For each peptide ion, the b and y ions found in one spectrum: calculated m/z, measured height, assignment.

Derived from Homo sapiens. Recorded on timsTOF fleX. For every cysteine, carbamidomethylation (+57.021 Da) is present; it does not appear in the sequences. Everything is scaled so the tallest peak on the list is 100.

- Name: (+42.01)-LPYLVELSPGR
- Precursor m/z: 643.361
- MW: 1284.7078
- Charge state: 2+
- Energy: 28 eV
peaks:
{416.225, 100} y4
{529.302, 67} b4
{529.309, 77} y5
{757.413, 45} b6
{757.420, 60} y7
{870.497, 88} b7
{870.504, 70} y8

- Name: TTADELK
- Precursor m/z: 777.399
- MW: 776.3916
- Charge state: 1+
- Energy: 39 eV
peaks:
{260.197, 50} y2
{274.140, 61} b3
{389.167, 63} b4
{504.266, 50} y4
{518.209, 70} b5
{631.293, 100} b6

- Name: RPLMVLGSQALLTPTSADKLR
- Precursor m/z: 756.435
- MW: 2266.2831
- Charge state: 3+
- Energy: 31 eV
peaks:
{444.251, 100} y8^2
{494.775, 52} y9^2
{498.286, 54} b4
{551.317, 74} y10^2
{583.839, 60} b11^2
{640.381, 57} b12^2
{690.905, 47} b13^2
{887.495, 10} y8
{982.550, 60} b9
{988.542, 45} y9
{1166.671, 27} b11

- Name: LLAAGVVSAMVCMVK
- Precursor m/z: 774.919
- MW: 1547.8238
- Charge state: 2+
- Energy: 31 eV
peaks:
{246.181, 70} y2
{298.213, 100} b3
{369.250, 61} b4
{426.271, 58} b5
{525.340, 62} b6
{537.252, 77} y4
{624.408, 33} b7
{636.321, 35} y5
{767.361, 30} y6
{782.477, 18} b9
{838.398, 54} y7
{925.430, 29} y8
{1024.499, 45} y9
{1123.567, 31} y10
{1180.589, 10} y11
{1251.626, 32} y12
{1322.663, 7} y13